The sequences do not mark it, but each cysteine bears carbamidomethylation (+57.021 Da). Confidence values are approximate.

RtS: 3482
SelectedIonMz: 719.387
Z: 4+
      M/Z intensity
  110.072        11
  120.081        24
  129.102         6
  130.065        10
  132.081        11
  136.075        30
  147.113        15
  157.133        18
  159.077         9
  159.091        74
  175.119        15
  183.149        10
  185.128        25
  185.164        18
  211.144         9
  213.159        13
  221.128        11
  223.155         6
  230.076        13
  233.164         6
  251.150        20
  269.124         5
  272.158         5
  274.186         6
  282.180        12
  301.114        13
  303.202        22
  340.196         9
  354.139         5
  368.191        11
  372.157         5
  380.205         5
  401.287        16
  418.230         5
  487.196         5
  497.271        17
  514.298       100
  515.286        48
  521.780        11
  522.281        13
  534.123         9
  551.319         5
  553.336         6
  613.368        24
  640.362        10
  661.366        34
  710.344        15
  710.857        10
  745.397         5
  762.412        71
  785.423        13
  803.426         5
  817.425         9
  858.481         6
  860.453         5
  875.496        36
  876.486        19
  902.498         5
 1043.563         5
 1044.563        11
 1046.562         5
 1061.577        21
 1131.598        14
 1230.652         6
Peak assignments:
y1	147.113
y3	303.202
y5	514.298
y6	661.366
y7	762.412
y8	875.496
y9	1061.577
b2	185.128
b3	272.158
b6	553.336
b7	640.362
b8	803.426
b9	902.498
b12	1131.598
y1-H2O	129.102
y5-NH3	497.271
y9-H2O	1043.563
y9-H2O 2+	522.281
b8-H2O	785.423
a2	157.133
int(AS)	159.077
int(PL-CO)	183.149
int(VL-CO)	185.164
int(PL)	211.144
int(VL)	213.159
int(DGG)	230.076
int(PNG)	269.124
int(PLA)	282.180
int(ADGG)	301.114
int(PNGV)	368.191
F immonium	120.081
Y immonium	136.075
W immonium	159.091
Shortlist:
1. LASPLASYVTGAVLVADGGAWLTFPNGVK (prob. 99%)
Theoretical neutral mass: 2873.5327 Da | Intensity explained: 67% | From protein: Peroxisomal 2,4-dienoyl-CoA reductase [(3E)-enoyl-CoA-producing] (DECR2, Q9NUI1) | Location: 252-280 | Protein's organism: Homo sapiens | Order not fixed by the main ion series: L1-A2, P4-A6, T10-A12, V13-A20, P25-N26, G27-V28

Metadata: Sample species: Homo sapiens. Fragmentation | HCD.